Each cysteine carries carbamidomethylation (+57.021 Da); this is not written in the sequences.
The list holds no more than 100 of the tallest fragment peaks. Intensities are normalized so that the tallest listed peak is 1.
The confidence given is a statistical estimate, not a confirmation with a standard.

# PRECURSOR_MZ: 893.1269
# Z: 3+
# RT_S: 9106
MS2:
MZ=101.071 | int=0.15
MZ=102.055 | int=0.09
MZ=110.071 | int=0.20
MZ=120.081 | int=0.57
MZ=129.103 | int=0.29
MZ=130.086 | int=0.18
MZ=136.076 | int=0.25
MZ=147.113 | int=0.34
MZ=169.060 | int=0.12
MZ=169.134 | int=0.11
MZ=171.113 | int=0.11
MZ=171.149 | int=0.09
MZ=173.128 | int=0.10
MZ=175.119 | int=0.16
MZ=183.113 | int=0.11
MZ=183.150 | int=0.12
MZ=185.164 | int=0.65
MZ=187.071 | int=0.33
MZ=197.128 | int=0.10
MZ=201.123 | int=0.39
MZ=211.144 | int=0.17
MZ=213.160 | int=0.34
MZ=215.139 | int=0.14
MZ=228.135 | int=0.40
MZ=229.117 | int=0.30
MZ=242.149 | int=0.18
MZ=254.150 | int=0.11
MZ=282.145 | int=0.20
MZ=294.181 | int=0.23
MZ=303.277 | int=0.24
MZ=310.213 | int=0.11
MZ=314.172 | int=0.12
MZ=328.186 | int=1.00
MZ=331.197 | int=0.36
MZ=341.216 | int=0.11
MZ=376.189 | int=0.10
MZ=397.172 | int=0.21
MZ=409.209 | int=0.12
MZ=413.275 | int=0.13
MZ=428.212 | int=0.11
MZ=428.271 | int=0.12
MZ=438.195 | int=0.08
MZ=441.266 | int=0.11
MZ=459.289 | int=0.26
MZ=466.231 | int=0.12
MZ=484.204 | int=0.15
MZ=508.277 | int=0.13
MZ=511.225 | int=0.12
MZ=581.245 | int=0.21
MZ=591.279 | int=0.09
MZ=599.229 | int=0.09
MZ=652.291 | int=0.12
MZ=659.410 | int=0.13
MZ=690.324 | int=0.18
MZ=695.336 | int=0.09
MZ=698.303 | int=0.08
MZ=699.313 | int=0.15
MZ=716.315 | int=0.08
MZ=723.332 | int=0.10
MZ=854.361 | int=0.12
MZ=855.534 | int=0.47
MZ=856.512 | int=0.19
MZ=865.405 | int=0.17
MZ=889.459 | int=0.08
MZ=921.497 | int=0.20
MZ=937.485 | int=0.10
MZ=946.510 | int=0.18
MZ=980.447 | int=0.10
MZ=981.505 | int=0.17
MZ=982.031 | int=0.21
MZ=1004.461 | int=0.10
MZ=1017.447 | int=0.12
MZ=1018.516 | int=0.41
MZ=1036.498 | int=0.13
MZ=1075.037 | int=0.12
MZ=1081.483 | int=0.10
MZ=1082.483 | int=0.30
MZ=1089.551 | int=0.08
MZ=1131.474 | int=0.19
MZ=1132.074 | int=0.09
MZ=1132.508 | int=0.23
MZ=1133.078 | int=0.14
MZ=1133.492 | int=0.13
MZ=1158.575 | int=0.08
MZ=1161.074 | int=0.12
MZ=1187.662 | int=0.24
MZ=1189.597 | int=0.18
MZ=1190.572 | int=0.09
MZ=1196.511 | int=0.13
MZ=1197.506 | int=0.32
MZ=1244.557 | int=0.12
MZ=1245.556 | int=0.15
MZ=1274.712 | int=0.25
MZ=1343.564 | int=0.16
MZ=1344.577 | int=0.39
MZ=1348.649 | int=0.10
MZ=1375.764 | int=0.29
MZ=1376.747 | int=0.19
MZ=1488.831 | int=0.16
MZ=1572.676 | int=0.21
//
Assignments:
| m/z | ion |
|---|---|
| 147.113 | y1 |
| 331.197 | y3 |
| 459.289 | y4 |
| 659.410 | y6 |
| 855.534 | y8 |
| 428.271 | y8 2+ |
| 1187.662 | y11 |
| 1274.712 | y12 |
| 1375.764 | y13 |
| 1488.831 | y14 |
| 1132.074 | y22 2+ |
| 1189.597 | y23 2+ |
| 187.071 | b2 |
| 716.315 | b7 |
| 129.103 | y1-H2O |
| 130.086 | y1-NH3 |
| 314.172 | y3-NH3 |
| 937.485 | y18-NH3 2+ |
| 169.060 | b2-H2O |
| 282.145 | b3-H2O |
| 397.172 | b4-H2O |
| 484.204 | b5-H2O |
| 599.229 | b6-H2O |
| 698.303 | b7-H2O |
| 102.055 | a1 |
| 101.071 | imm Q |
| 120.081 | imm F |
ID: EGLDSDVADSSILTSGFQPVSIKPSK
Confidence: 99%
Mods: none
Formula: C116H189N29O43
Theoretical neutral mass: 2676.3494 Da
Matched intensity: 30%
Bonds covered: 13 of 25
Protein match: Netrin receptor UNC5A (UNC5A, Q6ZN44)
Organism: Homo sapiens
Observed mass: 2676.359 Da
Looks chimeric with: VIDIFDTDGNGEVDFK, 2+, precursor 892.43. Ions: b2 213.160, y2 294.181, b3 328.186, y3 409.209, y4 508.277, y8 865.405, y10 1081.483, y11 1196.511

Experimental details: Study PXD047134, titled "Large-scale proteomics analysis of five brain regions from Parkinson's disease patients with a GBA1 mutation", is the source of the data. The specimen is from Homo sapiens. Cleaved with trypsin. Which instrument and fragmentation? Q Exactive HF and HCD.